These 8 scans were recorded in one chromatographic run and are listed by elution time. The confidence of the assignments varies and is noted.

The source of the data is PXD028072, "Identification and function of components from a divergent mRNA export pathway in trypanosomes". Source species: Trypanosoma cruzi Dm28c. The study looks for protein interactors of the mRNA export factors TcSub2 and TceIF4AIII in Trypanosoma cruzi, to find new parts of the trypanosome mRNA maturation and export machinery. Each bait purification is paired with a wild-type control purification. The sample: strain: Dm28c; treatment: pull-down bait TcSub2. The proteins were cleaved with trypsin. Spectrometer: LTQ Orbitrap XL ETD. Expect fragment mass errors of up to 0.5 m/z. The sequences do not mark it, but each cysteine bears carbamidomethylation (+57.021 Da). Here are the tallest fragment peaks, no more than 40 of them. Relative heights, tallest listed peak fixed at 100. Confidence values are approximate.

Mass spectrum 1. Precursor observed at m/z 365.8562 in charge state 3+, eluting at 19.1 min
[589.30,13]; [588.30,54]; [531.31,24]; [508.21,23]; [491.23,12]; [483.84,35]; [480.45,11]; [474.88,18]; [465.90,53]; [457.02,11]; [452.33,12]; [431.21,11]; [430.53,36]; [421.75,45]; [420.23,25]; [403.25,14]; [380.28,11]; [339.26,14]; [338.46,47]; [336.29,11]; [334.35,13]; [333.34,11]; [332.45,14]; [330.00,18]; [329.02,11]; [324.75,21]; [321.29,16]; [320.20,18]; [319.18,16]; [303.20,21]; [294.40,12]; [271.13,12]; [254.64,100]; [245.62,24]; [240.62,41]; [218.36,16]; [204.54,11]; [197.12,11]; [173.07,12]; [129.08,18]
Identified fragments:
| m/z | ion |
|---|---|
| 319.18 | y3 |
| 420.23 | y4 |
| 491.23 | y5 |
| 588.30 | y6 |
| 430.53 | y8^2+ |
| 465.90 | y9^2+ |
| 197.12 | b3^2+ |
| 508.21 | b4 |
| 254.64 | b4^2+ |
| 303.20 | b5^2+ |
| 338.46 | b6^2+ |
| 129.08 | y1-H2O |
| 403.25 | y4-NH3 |
| 380.28 | b7-H2O^2+ |
| 589.30 | y6 iso1 |
Match: (+27.99)-HARDPATTAK (confidence 0.85); else none of these (confidence 0.15)
Matched intensity: 51%
Residues the ladder does not order: T8-K10

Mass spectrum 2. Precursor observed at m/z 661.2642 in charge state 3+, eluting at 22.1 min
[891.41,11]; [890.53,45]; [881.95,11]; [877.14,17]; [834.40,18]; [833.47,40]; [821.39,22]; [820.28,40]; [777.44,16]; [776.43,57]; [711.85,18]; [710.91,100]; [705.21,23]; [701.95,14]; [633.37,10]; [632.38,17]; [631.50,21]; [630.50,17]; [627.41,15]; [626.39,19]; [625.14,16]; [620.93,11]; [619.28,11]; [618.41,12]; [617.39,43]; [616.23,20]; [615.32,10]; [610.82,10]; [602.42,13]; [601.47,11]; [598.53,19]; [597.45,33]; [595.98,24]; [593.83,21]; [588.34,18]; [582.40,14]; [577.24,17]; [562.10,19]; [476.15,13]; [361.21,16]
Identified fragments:
| m/z | ion |
|---|---|
| 361.21 | y3 |
| 476.15 | y4 |
| 577.24 | y5 |
| 705.21 | y7 |
| 820.28 | y8 |
| 595.98 | y11^2+ |
| 710.91 | y13^2+ |
| 776.43 | y14^2+ |
| 833.47 | y15^2+ |
| 890.53 | y16^2+ |
| 562.10 | b5 |
| 821.39 | y8 iso1 |
Match: SDNNMDDNQKN(+0.98)GATDGER (confidence 0.95)
Matched intensity: 47%
Residues the ladder does not order: S1-D2, N8-K10, G12-A13, G16-R18

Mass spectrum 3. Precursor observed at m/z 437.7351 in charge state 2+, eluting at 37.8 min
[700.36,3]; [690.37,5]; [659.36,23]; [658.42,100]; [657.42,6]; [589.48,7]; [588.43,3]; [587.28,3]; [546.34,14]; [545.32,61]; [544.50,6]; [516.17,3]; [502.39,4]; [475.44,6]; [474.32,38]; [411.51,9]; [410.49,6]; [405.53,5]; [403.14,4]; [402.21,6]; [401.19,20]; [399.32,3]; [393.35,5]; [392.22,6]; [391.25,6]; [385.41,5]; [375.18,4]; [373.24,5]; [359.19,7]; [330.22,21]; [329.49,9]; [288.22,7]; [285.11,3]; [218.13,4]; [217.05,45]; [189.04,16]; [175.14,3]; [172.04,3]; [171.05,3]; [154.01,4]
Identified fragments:
| m/z | ion |
|---|---|
| 175.14 | y1 |
| 288.22 | y2 |
| 359.19 | y3 |
| 474.32 | y4 |
| 545.32 | y5 |
| 658.42 | y6 |
| 217.05 | b2 |
| 330.22 | b3 |
| 401.19 | b4 |
| 516.17 | b5 |
| 587.28 | b6 |
| 700.36 | b7 |
| 189.04 | a2 |
| 373.24 | a4 |
| 402.21 | b4 iso1 |
| 475.44 | y4 iso1 |
| 546.34 | y5 iso1 |
| 659.36 | y6 iso1 |
Match: SELAN(+0.98)AIR (confidence 0.99)
Matched intensity: 78%
Residues the ladder does not order: S1-E2

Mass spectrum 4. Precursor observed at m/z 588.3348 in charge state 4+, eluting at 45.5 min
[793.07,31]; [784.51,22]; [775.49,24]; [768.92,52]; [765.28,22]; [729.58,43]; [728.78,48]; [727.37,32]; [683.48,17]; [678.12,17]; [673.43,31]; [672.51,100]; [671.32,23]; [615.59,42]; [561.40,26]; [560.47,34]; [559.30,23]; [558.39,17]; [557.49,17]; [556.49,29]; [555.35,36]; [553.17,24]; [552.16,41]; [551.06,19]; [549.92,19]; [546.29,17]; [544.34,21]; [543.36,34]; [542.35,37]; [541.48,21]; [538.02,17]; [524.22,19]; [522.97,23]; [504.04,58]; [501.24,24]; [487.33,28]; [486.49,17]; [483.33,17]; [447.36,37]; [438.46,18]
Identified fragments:
| m/z | ion |
|---|---|
| 615.59 | y12^2+ |
| 672.51 | y13^2+ |
| 728.78 | y14^2+ |
| 793.07 | y15^2+ |
| 765.28 | b7 |
| 447.36 | b8^2+ |
| 504.04 | b9^2+ |
| 683.48 | y6-H2O |
Match: KAHVSEIQINGGTIAEKIELAK isolated at M+1 (confidence 0.90)
Matched intensity: 30%
Residues the ladder does not order: K1-I7, G11-K22

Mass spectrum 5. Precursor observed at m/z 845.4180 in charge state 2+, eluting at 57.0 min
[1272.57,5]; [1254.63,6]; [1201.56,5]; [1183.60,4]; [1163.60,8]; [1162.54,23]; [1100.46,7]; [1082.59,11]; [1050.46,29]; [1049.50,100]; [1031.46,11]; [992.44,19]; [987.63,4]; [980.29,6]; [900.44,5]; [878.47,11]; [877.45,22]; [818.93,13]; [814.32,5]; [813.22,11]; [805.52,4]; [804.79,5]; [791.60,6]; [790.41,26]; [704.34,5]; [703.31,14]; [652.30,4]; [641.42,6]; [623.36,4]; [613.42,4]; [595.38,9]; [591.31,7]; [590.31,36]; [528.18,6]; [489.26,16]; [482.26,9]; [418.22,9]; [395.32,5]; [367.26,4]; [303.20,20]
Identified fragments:
| m/z | ion |
|---|---|
| 303.20 | y2 |
| 418.22 | y3 |
| 489.26 | y4 |
| 590.31 | y5 |
| 703.31 | y6 |
| 790.41 | y7 |
| 877.45 | y8 |
| 992.44 | y9 |
| 1049.50 | y10 |
| 1162.54 | y11 |
| 528.18 | b5 |
| 641.42 | b6 |
| 900.44 | b9 |
| 987.63 | b10 |
| 1100.46 | b11 |
| 1201.56 | b12 |
| 1272.57 | b13 |
| 1031.46 | y10-H2O |
| 623.36 | b6-H2O |
| 1082.59 | b11-H2O |
| 1183.60 | b12-H2O |
| 1254.63 | b13-H2O |
| 613.42 | a6 |
| 591.31 | y5 iso1 |
| 704.34 | y6 iso1 |
| 791.60 | y7 iso1 |
| 878.47 | y8 iso1 |
| 1050.46 | y10 iso1 |
| 1163.60 | y11 iso1 |
Match: ALDS(+27.99)LLGDSSLTADQR (confidence 0.45); else (+27.99)-ALDSLLGDSSLTADQR (confidence 0.40); else none of these (confidence 0.15)
Too few site-determining ions to place the modification firmly.

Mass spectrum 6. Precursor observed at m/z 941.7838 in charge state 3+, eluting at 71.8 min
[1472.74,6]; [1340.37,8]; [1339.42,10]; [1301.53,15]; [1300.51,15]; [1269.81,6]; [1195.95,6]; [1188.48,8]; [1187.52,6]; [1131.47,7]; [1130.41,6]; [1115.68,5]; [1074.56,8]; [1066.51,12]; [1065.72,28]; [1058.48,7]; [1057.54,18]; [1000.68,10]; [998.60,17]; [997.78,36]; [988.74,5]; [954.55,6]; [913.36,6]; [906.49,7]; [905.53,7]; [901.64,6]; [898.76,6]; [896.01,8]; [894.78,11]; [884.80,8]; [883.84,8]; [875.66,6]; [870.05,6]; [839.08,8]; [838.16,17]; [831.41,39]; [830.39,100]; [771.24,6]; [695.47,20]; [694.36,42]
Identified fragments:
| m/z | ion |
|---|---|
| 830.39 | y7 |
| 1000.68 | y9 |
| 1057.54 | y10 |
| 1065.72 | y19^2+ |
| 694.36 | b5 |
| 954.55 | b7 |
| 1472.74 | b12 |
| 997.78 | b17^2+ |
| 1339.42 | b23^2+ |
| 883.84 | b14^2+ or y23^3+ |
| 695.47 | b5 iso1 |
| 831.41 | y7 iso1 |
| 1058.48 | y10 iso1 |
Match: (+27.99)-FNKYLPYCTTGVFFGGIPEDENVK (confidence 0.40); else none of these (confidence 0.60)

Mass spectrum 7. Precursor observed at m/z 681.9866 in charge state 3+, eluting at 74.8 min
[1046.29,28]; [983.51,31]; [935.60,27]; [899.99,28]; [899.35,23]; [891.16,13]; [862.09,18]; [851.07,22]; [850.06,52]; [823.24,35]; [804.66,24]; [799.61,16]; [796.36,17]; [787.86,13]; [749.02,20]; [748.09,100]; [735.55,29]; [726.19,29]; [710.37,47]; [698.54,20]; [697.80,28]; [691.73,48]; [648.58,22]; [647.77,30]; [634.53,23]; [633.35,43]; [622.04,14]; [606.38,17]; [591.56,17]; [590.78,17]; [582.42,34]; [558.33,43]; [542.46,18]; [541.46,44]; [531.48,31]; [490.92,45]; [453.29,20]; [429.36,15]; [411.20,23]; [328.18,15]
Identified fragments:
| m/z | ion |
|---|---|
| 453.29 | y3 |
| 582.42 | y4 |
| 710.37 | y5 |
| 823.24 | y6 |
| 983.51 | y7 |
| 328.18 | b3 |
| 429.36 | b4 |
| 531.48 | b10^2+ |
| 796.36 | b14^2+ |
| 862.09 | b15^2+ |
| 799.61 | y13-H2O^2+ |
| 411.20 | b4-H2O |
| 558.33 | b5-H2O |
Match: (+26.02)-MAVTFVGNNTCIQEMFR (confidence 0.85); else none of these (confidence 0.15)
Matched intensity: 30%
Residues the ladder does not order: M1-V3, F5-T10, F16-R17

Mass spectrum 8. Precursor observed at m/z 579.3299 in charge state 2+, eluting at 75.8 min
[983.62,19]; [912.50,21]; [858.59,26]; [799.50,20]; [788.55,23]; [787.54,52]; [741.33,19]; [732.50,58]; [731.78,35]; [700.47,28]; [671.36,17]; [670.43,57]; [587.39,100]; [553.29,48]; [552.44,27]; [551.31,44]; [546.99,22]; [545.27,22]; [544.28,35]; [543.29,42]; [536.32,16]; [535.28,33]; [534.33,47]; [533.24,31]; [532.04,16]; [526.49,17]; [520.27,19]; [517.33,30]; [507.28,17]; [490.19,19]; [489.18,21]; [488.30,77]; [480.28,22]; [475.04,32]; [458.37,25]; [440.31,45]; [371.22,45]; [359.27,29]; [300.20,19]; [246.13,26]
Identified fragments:
| m/z | ion |
|---|---|
| 246.13 | y2 |
| 359.27 | y3 |
| 488.30 | y4 |
| 587.39 | y5 |
| 700.47 | y6 |
| 787.54 | y7 |
| 858.59 | y8 |
| 300.20 | b3 |
| 371.22 | b4 |
| 458.37 | b5 |
| 670.43 | b7 |
| 799.50 | b8 |
| 912.50 | b9 |
| 983.62 | b10 |
| 553.29 | b6-H2O |
| 489.18 | y4 iso1 |
| 671.36 | b7 iso1 |
| 788.55 | y7 iso1 |
Match: (+27.99)-SALASLVEIAR (confidence 0.80); else S(+27.99)ALASLVEIAR (confidence 0.05)
Too few site-determining ions to place the modification firmly.